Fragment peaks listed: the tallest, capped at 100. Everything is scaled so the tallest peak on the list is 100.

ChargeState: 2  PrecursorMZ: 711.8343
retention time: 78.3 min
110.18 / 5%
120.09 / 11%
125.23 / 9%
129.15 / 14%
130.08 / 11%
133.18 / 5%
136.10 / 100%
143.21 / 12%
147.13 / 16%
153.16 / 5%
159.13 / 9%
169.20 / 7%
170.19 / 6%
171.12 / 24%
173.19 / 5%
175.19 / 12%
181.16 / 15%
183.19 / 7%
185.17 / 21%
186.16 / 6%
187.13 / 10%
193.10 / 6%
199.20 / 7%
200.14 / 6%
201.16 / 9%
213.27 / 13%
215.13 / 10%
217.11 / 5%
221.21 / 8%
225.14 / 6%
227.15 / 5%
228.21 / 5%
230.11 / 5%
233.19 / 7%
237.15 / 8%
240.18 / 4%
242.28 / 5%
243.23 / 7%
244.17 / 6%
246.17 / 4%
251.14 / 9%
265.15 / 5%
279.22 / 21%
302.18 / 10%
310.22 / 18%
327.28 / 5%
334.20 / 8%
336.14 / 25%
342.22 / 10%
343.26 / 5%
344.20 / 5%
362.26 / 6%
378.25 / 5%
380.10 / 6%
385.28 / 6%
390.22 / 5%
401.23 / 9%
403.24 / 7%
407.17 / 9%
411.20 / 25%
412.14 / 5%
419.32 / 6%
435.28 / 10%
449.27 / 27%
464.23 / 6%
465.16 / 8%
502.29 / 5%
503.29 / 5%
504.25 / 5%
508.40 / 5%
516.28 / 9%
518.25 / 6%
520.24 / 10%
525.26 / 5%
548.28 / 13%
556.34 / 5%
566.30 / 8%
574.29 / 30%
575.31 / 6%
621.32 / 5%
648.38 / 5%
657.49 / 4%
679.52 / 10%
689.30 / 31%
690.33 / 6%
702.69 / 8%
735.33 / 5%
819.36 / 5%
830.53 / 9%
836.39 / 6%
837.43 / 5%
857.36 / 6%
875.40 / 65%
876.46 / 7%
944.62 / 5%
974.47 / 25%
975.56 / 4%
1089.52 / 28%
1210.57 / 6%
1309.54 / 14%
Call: LGYDVWDYTYK (99%)
Mods: none; Chemical formula: C69H91N13O20; Calculated monoisotopic mass: 1421.6503 Da; Precursor mass error: +2.6 ppm; Explained intensity: 51%; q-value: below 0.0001; Measured neutral mass: 1421.654 Da; Order not fixed by the main ion series: none
Assignments:
136.10 → Imm-Y
875.40 → y6
689.30 → y5
574.29 → y4
1089.52 → y8
449.27 → b4
336.14 → y5-H2O 2+
411.20 → y3
974.47 → y7
171.12 → b2
310.22 → y2
147.13 → y1
129.15 → y1-H2O
1309.54 → y10
548.28 → b5
143.21 → a2
520.24 → a5
159.13 → Imm-W
334.20 → b3
876.46 → y6 iso1
857.36 → y6-H2O
690.33 → y5 iso1
575.31 → y4 iso1
153.16 → b2-H2O
412.14 → y3 iso1
556.34 → y4-H2O
975.56 → y7 iso1

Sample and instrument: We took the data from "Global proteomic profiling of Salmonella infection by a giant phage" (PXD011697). Derived from Salmonella phage SPN3US. Experimental condition: material: cells; medium: M9CA medium with glucose. enzyme=trypsin. The instrument in this experiment was Orbitrap Fusion Lumos. Expect fragment mass errors of up to 0.5 m/z.